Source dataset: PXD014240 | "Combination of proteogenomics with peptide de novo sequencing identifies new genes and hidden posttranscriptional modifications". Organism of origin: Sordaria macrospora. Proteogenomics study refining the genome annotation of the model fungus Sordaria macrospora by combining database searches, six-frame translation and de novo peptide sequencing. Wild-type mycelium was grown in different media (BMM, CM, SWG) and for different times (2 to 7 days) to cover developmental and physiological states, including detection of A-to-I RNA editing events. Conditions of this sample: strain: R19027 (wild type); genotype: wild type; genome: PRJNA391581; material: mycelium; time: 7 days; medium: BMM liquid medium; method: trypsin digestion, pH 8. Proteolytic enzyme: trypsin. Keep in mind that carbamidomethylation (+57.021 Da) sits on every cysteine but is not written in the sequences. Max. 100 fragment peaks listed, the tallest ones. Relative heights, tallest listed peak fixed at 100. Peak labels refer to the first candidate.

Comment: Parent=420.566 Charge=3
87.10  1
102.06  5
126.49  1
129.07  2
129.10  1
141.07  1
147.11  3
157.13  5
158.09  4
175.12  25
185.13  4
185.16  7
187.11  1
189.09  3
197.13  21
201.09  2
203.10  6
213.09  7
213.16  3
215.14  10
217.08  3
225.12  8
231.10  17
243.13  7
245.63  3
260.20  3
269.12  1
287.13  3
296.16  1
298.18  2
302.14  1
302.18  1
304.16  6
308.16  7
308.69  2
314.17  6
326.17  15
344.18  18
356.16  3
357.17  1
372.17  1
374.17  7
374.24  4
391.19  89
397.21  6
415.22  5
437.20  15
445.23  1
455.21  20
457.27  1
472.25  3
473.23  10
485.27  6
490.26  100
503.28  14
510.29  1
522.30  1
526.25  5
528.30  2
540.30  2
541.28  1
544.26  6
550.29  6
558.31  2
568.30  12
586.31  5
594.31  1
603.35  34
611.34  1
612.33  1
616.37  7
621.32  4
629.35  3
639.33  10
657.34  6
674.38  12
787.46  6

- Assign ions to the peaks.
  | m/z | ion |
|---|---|
| 175.12 | y1 |
| 304.16 | y2 |
| 391.19 | y3 |
| 490.26 | y4 |
| 245.63 | y4^2 |
| 603.35 | y5 |
| 302.18 | y5^2 |
| 674.38 | y6 |
| 787.46 | y7 |
| 243.13 | b2 |
| 344.18 | b3 |
| 473.23 | b4 |
| 586.31 | b5 |
| 657.34 | b6 |
| 158.09 | y1-NH3 |
| 287.13 | y2-NH3 |
| 374.17 | y3-NH3 |
| 472.25 | y4-H2O |
| 225.12 | b2-H2O |
| 326.17 | b3-H2O |
| 455.21 | b4-H2O |
| 568.30 | b5-H2O |
| 639.33 | b6-H2O |
| 102.06 | a1 |
| 215.14 | a2 |
| 445.23 | a4 |
| 558.31 | a5 |
| 629.35 | a6 |
| 157.13 | internal LA-CO |
| 185.13 | internal LA |
| 185.16 | internal IV-CO |
| 187.11 | internal VS |
| 189.09 | internal SE-CO |
| 203.10 | internal TE-CO |
| 213.09 | internal TE-H2O |
| 213.16 | internal IV |
| 217.08 | internal SE |
| 231.10 | internal TE |
| 296.16 | internal ELA-H2O |
| 314.17 | internal ELA |
| 415.22 | internal TELA |
| 457.27 | internal LTEL |

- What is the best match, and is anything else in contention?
  ELTELAIVSER
Certainty: very high

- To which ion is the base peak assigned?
  The ion y4 gives the peak at m/z 490.26; it corresponds to the last 4 residues (VSER), charge 1+.

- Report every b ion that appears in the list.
  b2, b3, b4, b5 and b6.